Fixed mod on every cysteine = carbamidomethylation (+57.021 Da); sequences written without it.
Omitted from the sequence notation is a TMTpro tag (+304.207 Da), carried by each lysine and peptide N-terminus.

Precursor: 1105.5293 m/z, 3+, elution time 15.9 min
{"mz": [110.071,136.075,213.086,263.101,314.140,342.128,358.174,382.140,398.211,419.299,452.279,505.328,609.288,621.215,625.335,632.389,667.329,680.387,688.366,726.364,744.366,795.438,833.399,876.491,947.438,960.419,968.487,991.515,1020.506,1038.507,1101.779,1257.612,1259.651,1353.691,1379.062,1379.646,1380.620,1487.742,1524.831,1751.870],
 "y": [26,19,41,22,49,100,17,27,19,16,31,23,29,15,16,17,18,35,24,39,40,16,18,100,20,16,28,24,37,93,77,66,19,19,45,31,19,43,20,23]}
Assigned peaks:
  110.071 imm H
  136.075 imm Y
  213.086 int(PD)
  263.101 int(DF)
  342.128 int(PDE)
  358.174 y3-NH3
  452.279 b1
  680.387 b3
  744.366 y12++
  876.491 y7
  968.487 y16++
  991.515 y8
  1020.506 b7-H2O
  1038.507 b7
  1257.612 y10
  1379.646 b10
  1487.742 y12
  1751.870 y14
First choice: FDLDGDAPDEIATYMVEHDFILQAER (90%)
Formula: C141[13C]7H221N33[15N]2O49S
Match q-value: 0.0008
From protein: Serine/threonine-protein kinase WNK2 (WNK2, Q9Y3S1)
Protein positions: 1218-1243
Organism: Homo sapiens
Order not fixed by the main ion series: D2-L3, D4-A7, P8-E10, I11-A12, T13-Y14, M15-V16, E17-H18, F20-R26

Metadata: The biological material was derived from Homo sapiens. Recorded for this sample: run type: fraction series; material: spinal cord tissue; extract: high-pH reversed-phase peptide fraction; fraction: 55. Digestion: trypsin. Fragmentation was carried out by HCD, with Orbitrap Astral as the instrument.